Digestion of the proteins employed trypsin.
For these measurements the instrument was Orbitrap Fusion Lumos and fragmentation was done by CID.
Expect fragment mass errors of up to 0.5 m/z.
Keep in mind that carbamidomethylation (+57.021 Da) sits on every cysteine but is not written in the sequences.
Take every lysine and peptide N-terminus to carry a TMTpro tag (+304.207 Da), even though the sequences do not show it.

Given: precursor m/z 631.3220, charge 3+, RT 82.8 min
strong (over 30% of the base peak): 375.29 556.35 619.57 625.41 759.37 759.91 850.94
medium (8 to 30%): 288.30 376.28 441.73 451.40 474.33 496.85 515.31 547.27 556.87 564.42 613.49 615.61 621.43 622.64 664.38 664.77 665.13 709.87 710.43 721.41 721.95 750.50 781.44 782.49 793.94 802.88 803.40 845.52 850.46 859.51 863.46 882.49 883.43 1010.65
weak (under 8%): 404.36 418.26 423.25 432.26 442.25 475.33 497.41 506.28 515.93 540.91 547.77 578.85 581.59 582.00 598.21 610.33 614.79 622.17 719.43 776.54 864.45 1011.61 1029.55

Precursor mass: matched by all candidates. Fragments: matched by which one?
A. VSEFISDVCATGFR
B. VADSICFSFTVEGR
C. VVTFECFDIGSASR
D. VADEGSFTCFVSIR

Answer: D
Matching the b and y ions to the spectrum gives 2 for A, 2 for B, 2 for C and 14 for D.

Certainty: near certain
Ions assigned: y2 (288.30); y3 (375.29); b1 (404.36); y7^2 (441.73); y4 (474.33); b7-H2O^2 (496.85); y8^2 (515.31); b8-H2O^2 (547.27); b8^2 (556.35); y5 (621.43); prec-H2O^3 (625.41); b4 (719.43); b11-H2O^2 (750.50); b11^2 (759.37); b5 (776.54); y6 (781.44); y6 isotope (782.49); b12-H2O^2 (793.94); b12^2 (802.88); b6-H2O (845.52); b13-H2O^2 (850.46); b13^2 (859.51); b6 (863.46); y7 (882.49); y7 isotope (883.43); b7 (1010.65); b7 isotope (1011.61); y8 (1029.55)